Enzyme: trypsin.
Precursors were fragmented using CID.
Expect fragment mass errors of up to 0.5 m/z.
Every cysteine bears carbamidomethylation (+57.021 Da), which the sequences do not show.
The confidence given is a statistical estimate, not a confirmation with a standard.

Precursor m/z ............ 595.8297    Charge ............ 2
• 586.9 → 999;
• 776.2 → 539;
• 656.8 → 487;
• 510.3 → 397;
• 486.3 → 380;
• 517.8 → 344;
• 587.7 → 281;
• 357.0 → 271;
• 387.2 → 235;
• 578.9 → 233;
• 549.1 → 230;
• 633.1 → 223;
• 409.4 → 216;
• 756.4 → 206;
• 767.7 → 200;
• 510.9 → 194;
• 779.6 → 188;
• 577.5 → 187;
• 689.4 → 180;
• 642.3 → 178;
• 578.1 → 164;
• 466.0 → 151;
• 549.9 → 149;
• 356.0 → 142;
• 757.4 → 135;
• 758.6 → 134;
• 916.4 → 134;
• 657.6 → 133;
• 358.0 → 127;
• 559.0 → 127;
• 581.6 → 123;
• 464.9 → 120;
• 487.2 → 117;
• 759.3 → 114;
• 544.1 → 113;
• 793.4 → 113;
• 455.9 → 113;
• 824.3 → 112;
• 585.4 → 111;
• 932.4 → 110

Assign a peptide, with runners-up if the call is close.
FDTANGVVLVR, 99%

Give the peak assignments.
y3	387.2
y9 2+	464.9
y4	486.3
y4 M+1	487.2
b5	549.1
a6	578.1
y5	585.4
p-H2O 2+	586.9
y6	642.3
y7	756.4

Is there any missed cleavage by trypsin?
No, none.

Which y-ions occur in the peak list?
y3, y4, y5, y6, y7 and y9.

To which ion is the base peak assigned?
What appears at m/z 586.9 is p-H2O 2+, namely the whole peptide after loss of water.

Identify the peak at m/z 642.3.
The signal at m/z 642.3 is annotated y6: the last 6 residues (GVVLVR), charge 1+.